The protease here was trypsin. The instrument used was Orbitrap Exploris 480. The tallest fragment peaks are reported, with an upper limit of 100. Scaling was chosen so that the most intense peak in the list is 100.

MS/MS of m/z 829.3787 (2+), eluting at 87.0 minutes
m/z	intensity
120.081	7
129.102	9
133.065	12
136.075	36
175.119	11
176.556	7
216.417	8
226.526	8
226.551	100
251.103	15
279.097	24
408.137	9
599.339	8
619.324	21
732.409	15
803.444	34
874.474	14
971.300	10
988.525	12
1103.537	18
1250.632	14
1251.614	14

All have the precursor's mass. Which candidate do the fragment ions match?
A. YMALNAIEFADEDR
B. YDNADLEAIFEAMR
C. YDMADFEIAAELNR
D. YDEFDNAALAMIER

Choice D, YDEFDNAALAMIER.

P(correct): 99%
What each peak is: [(120.081, "immonium F"), (136.075, "immonium Y"), (175.119, "y1"), (251.103, "a2"), (279.097, "b2"), (408.137, "b3"), (619.324, "y5"), (732.409, "y6"), (803.444, "y7"), (874.474, "y8"), (988.525, "y9"), (1250.632, "y11")]